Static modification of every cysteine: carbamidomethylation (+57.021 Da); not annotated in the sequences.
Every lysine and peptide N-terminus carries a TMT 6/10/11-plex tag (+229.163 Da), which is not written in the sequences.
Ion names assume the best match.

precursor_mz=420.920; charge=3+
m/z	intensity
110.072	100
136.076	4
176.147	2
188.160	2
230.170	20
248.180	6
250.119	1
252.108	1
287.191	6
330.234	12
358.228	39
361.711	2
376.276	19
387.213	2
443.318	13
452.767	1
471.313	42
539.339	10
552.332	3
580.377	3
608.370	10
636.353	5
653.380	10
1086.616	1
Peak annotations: 376.276 y1+ +K; 539.339 y2+ +Y; 653.380 y3+ +N; 287.191 b1+ +G; 358.228 b2+ +A; 471.313 b3+ +L; 608.370 b4+ +H; 361.711 b5++ +N; 636.353 y3-NH3+; 387.213 y4-NH3++; 330.234 a2+; 443.318 a3+; 580.377 a4+; 252.108 internal-HN; 110.072 H immonium; 136.076 Y immonium; 230.170 tag ion
Proposed sequence: GALHNYK
Probability: 99%
Runners-up: -
Modifications: only the fixed ones
Chemical formula: C52[13C]8H95N13[15N]2O14
Calculated mass: 1259.7392 Da
Share of listed intensity explained: 95%
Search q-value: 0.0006
Source protein: Complement C5 (C5, P01031)
Position in protein: 1321-1327
Organism: Homo sapiens
Neutral mass: 1259.738 Da
Residues whose order the peaks leave open: none

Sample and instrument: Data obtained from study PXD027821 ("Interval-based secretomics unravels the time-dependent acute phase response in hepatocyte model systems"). Species: Homo sapiens. Sample details: material: secretome (cell culture supernatant). Protease: trypsin. Acquisition instrument: Q Exactive.